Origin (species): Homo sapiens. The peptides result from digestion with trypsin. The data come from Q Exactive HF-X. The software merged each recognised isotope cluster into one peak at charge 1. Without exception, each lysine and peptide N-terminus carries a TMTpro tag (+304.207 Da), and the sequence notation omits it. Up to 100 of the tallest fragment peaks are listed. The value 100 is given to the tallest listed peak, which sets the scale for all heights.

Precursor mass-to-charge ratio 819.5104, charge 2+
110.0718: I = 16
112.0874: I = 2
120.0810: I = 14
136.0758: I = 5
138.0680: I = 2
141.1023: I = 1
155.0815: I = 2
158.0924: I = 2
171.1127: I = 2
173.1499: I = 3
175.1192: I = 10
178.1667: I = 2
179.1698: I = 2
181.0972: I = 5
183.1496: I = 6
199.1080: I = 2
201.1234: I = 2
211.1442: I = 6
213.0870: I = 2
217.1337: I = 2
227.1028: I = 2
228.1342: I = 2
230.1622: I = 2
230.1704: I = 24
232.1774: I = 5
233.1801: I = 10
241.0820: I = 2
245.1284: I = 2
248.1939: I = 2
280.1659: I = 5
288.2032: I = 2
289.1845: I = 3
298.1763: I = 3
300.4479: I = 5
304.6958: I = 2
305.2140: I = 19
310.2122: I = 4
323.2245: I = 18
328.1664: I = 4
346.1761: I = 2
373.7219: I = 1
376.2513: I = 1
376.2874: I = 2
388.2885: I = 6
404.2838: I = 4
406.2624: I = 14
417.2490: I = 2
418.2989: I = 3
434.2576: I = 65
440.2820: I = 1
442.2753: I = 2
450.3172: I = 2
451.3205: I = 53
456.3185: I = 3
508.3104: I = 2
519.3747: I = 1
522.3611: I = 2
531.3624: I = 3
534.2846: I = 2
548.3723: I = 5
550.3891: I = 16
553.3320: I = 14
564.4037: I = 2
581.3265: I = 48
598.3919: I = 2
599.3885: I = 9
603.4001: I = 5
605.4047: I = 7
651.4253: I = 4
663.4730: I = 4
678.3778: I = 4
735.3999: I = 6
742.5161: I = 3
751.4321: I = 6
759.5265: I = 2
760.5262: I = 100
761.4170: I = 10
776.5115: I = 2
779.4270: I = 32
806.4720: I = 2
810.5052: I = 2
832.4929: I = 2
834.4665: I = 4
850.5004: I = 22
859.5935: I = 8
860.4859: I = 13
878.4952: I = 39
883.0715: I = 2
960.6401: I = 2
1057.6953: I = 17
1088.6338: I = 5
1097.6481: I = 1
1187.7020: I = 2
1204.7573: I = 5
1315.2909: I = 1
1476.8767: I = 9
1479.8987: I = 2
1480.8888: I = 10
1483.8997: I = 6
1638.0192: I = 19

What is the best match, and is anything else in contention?
EFPTVPLVK, probability 0.99

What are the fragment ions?
760.5262 [y4]; 434.2576 [b1]; 451.3205 [y1]; 581.3265 [b2]; 878.4952 [b5]; 779.4270 [b4]; 850.5004 [a5]; 305.2140 [whole tag]; 1638.0192 [precursor]; 1057.6953 [y7]; 550.3891 [y2]; 120.0810 [imm. F]; 553.3320 [a2]; 406.2624 [a1]; 860.4859 [b5-H2O]; 761.4170 [b4-H2O]; 859.5935 [y5]; 751.4321 [a4]; 183.1496 [internal PL-CO]; 211.1442 [internal PL]; 181.0972 [internal PT-H2O]; 280.1659 [internal PTV-H2O]; 1204.7573 [y8]; 1088.6338 [b7]; 328.1664 [internal FPT-H2O]; 310.2122 [internal VPL]; 663.4730 [y3]; 678.3778 [b3]; 298.1763 [internal PTV]; 742.5161 [y4-H2O]; 199.1080 [internal PT]; 810.5052 [precursor-H2O²⁺]; 1187.7020 [b8]; 217.1337 [internal FP-CO]; 245.1284 [internal FP]; 201.1234 [internal TV]; 171.1127 [internal PT-CO]; 508.3104 [internal PTVPL]; 346.1761 [internal FPT]; 960.6401 [y6]

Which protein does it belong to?
UTP--glucose-1-phosphate uridylyltransferase (UGP2, Q16851), residues 423 to 431.

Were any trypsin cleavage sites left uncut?
None present.

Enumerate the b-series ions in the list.
b1, b2, b3, b4, b5, b7 and b8.

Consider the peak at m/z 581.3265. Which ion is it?
The ion observed at m/z 581.3265 is b2. It represents the first 2 residues (EF), charge 1+.